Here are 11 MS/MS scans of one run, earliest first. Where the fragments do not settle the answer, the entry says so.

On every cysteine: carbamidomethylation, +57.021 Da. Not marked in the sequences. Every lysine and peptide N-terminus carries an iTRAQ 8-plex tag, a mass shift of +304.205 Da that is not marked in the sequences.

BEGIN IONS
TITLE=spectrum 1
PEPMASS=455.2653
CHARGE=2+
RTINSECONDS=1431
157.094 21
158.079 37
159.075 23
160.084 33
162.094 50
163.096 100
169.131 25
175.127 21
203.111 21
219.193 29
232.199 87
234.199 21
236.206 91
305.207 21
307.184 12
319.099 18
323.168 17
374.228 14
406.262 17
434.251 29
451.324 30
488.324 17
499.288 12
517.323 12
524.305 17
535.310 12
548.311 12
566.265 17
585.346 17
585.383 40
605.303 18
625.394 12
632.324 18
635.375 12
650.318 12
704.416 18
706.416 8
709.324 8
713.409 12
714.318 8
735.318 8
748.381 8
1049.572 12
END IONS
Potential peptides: none found
Measured neutral mass: 908.516 Da

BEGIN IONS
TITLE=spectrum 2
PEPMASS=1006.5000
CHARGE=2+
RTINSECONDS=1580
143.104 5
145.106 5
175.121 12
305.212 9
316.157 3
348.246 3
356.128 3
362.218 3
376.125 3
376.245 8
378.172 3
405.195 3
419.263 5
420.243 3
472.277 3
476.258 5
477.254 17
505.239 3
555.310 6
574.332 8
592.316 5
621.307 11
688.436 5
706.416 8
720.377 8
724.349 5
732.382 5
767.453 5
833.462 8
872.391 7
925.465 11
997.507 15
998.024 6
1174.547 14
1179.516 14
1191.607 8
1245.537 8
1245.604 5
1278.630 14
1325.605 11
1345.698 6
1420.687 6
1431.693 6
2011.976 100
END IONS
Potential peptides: unidentified
Measured neutral mass: 2010.985 Da

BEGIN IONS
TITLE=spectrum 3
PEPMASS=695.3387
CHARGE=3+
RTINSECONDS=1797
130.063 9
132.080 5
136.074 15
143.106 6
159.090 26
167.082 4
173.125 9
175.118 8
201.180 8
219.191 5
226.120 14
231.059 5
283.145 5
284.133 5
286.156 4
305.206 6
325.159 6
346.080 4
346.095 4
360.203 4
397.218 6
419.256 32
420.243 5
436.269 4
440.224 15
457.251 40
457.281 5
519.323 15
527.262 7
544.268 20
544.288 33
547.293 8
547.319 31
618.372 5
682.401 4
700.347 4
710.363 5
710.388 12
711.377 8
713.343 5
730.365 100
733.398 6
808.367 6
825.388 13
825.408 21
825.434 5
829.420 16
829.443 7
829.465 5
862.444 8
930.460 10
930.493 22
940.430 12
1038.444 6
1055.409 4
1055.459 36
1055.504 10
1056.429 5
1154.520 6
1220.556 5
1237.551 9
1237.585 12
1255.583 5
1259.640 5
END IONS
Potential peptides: none found
Measured neutral mass: 2082.994 Da

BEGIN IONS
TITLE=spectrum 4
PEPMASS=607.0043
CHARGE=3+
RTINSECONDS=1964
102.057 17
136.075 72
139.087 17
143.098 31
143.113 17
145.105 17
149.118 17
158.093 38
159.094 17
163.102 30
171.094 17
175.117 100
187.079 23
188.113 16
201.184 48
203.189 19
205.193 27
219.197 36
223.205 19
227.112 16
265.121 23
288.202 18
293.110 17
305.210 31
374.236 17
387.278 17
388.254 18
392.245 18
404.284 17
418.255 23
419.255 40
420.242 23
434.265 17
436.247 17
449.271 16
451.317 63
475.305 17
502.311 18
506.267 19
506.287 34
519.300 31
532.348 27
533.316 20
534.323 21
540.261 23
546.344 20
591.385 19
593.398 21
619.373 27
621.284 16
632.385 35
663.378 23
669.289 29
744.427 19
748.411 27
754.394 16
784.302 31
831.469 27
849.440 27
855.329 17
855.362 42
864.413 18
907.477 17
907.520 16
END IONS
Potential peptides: unassigned
Measured neutral mass: 1817.991 Da

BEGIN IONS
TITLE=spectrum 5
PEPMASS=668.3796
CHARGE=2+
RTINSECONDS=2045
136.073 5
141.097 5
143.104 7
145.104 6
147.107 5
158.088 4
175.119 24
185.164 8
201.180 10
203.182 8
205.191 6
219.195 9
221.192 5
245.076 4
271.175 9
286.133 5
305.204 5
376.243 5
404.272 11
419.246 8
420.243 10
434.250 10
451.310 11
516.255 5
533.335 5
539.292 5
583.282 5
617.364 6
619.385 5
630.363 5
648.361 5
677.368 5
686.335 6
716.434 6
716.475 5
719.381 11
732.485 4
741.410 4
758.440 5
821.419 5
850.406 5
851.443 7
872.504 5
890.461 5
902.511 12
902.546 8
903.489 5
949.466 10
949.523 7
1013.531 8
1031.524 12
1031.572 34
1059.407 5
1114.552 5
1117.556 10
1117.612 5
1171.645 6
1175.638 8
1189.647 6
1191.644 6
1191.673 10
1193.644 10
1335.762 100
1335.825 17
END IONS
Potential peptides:
1. LDSVTEVIR (prob. 70%)
2. other (prob. 30%)
Measured neutral mass: 1334.745 Da
Peak annotations:
  175.119 y1
  617.364 y5
  716.434 y6
  949.523 b6
  271.175 y2-NH3

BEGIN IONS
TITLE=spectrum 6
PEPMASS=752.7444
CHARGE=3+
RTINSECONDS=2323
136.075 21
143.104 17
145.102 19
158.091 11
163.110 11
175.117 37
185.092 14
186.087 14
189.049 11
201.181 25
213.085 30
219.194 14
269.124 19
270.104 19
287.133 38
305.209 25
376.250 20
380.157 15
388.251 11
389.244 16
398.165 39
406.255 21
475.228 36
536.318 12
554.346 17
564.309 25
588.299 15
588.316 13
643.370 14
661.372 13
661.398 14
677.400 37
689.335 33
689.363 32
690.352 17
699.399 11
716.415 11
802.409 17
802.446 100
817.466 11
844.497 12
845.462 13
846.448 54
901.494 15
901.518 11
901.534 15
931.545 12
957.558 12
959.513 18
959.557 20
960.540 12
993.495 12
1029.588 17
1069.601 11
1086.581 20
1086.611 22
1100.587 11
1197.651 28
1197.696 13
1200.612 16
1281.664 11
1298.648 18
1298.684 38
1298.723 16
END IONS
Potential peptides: unidentified
Measured neutral mass: 2255.211 Da

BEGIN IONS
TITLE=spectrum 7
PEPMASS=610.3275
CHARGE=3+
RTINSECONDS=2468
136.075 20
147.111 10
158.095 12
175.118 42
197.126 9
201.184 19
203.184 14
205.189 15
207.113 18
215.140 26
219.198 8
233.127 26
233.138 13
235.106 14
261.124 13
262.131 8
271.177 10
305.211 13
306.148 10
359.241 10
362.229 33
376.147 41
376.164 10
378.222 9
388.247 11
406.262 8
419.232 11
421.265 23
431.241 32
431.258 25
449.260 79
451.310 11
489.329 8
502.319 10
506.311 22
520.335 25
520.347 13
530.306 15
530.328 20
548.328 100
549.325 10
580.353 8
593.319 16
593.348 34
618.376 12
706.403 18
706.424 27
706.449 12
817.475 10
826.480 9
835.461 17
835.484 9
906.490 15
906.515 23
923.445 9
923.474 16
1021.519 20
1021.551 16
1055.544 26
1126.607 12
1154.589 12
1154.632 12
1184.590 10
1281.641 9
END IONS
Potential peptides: no confident match
Measured neutral mass: 1827.961 Da

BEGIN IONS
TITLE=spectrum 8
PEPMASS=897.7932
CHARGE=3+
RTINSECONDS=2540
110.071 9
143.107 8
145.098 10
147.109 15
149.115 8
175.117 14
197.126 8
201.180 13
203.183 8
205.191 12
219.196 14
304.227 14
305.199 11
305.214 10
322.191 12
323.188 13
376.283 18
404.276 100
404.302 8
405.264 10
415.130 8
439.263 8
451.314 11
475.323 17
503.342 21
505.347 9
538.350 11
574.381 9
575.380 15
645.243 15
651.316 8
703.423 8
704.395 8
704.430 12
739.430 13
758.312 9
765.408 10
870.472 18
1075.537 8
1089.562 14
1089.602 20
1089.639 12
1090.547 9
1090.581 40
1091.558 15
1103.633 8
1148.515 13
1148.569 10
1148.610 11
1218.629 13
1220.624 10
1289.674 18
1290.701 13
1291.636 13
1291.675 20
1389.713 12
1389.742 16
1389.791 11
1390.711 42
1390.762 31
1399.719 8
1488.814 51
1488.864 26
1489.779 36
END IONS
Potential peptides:
1. VAPWIMTPNTQPPEEVYVCR (prob. 30%)
2. other (prob. 70%)
Measured neutral mass: 2690.358 Da
Peak annotations:
  175.117 y1
  404.276 b1
  475.323 b2
  1103.633 b7
  376.283 a1
  305.214 cleaved tag

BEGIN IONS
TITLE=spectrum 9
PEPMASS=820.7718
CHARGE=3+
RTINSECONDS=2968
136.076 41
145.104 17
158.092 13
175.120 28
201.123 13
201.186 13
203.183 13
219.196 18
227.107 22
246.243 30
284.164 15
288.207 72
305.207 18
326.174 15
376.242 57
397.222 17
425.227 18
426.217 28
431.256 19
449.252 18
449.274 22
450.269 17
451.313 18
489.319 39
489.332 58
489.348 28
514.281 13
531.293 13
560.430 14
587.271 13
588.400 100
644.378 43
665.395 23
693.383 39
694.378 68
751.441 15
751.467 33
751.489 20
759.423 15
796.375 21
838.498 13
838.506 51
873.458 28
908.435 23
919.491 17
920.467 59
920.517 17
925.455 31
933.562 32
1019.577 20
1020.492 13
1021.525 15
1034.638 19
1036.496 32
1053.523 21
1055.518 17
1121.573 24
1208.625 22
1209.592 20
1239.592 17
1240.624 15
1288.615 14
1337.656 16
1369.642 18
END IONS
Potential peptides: unknown
Measured neutral mass: 2459.294 Da

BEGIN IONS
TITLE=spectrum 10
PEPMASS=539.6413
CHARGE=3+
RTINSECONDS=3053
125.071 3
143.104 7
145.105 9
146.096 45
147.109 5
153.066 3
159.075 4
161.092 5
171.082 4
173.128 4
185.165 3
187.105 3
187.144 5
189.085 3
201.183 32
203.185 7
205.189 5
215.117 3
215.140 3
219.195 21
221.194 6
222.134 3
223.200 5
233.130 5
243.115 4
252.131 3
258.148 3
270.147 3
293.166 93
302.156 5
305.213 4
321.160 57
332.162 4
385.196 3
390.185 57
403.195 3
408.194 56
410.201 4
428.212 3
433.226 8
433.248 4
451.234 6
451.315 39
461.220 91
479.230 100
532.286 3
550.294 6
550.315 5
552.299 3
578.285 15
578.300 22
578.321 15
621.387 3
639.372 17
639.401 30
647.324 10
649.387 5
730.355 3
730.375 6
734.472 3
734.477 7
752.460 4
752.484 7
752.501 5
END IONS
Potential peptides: not identified
Measured neutral mass: 1615.902 Da

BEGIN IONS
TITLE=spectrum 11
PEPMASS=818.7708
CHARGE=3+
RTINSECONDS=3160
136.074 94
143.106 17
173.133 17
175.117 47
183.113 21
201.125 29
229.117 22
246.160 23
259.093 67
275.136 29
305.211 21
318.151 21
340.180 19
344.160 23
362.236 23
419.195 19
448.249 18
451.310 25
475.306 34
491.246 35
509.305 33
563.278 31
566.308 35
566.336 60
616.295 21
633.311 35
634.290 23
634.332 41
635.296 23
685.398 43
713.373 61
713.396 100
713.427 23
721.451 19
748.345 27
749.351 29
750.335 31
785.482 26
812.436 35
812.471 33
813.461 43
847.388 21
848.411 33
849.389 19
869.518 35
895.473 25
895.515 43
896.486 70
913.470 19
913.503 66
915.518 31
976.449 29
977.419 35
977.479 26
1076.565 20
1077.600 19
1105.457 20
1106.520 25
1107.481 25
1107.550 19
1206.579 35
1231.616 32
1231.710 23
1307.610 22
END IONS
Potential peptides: none found
Measured neutral mass: 2453.291 Da

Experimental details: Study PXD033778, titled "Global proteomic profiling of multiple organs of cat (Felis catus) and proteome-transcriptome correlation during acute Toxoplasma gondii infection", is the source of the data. The sample was obtained from Felis catus. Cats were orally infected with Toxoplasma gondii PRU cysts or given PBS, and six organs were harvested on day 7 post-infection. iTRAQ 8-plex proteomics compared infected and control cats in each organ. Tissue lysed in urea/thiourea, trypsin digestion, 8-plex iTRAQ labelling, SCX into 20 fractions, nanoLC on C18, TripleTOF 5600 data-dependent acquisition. Sample details: time: 7 days post-infection. The protease used was trypsin. The experiment used TripleTOF 5600 as its mass spectrometer.